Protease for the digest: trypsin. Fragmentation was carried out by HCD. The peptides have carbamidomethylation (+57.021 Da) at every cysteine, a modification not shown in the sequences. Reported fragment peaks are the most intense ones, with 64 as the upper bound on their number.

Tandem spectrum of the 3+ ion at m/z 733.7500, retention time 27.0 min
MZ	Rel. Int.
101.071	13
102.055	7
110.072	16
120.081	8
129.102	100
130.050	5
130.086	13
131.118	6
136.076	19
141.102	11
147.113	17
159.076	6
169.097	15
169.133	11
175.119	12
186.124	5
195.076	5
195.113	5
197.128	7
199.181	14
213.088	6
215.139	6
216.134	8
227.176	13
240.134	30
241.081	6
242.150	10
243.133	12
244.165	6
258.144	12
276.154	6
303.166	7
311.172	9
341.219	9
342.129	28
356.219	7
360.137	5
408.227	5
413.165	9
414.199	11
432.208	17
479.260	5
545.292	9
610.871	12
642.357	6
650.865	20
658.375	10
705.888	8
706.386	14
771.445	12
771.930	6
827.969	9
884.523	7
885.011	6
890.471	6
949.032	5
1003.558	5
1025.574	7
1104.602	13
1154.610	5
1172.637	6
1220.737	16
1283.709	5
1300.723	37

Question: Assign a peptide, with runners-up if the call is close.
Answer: SSKELLLQPVTISRNEKEK 99%

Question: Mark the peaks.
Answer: {"129.10": "y1-H2O", "1300.72": "y11", "650.87": "y11 2+", "432.21": "b4", "147.11": "y1", "706.39": "y12-NH3 2+", "130.09": "y1-NH3", "1104.60": "y9", "101.07": "Q immonium", "258.14": "y2-H2O", "771.45": "y13 2+", "414.20": "b4-H2O", "658.38": "b6", "827.97": "y14 2+", "545.29": "b5", "705.89": "y12-H2O 2+", "356.22": "internal ELL", "303.17": "b3", "102.06": "E immonium", "884.52": "y15 2+", "276.15": "y2", "890.47": "y7", "642.36": "y11-NH3 2+", "1283.71": "y11-NH3", "1003.56": "y8", "949.03": "y16 2+"}

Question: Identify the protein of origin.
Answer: Actin-related protein 2/3 complex subunit 4 (ARPC4, P59998), residues 42 to 60.

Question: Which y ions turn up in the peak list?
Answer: y1, y2, y7, y8, y9, y11, y13, y14, y15 and y16.

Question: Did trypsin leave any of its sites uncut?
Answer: 3, namely after K3, R14 and K17.